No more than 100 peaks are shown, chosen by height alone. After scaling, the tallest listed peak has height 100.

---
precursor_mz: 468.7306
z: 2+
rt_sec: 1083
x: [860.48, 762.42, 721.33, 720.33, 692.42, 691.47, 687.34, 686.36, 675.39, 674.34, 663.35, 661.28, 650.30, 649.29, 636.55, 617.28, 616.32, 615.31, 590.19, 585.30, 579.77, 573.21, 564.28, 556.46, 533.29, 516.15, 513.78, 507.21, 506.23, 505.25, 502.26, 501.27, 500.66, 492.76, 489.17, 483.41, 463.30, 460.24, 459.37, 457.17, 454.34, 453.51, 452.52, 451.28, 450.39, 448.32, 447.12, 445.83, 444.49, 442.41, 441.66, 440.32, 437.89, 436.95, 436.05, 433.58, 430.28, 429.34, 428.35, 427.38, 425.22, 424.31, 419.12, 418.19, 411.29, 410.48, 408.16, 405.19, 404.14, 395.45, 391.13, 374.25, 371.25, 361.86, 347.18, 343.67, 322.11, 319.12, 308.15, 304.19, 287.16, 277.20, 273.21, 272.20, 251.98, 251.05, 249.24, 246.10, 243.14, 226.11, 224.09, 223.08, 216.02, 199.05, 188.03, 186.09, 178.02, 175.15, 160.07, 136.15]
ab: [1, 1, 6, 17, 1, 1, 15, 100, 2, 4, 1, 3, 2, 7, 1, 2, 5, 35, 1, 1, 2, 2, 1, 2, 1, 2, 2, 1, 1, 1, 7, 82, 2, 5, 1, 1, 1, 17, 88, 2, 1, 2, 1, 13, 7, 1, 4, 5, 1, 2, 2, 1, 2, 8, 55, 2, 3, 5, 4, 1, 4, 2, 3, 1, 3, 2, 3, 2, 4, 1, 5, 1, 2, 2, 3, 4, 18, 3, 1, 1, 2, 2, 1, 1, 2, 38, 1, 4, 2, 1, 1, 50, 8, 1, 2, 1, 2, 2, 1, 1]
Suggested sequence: SYANPGTAR - firm
Modifications: none | Elemental formula: C39H61N13O14 | Error: +0.6 ppm | Bonds covered: 8 of 8 | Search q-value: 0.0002
Peak assignments:
175.15,y1
223.08,a2
246.10,y2
251.05,b2
322.11,b3
343.67,y7²⁺
347.18,y3
404.14,y4
408.16,a4
419.12,b4-NH3
425.22,y8²⁺
436.05,b4
436.95,b4 M+1
459.37,precursor-H2O²⁺
501.27,y5
502.26,y5 M+1
615.31,y6
616.32,y6 M+1
686.36,y7
687.34,y7 M+1

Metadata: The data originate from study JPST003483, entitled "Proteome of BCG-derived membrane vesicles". Species sampled: Mycobacterium tuberculosis variant bovis BCG. The sample: strain: BCG; material: membrane vesicles; extract: SDS-PAGE in-gel tryptic digest. Digestion: trypsin. For these measurements the instrument was LTQ Orbitrap Velos Pro. Low-resolution MS/MS; allow 0.5 m/z on fragment masses.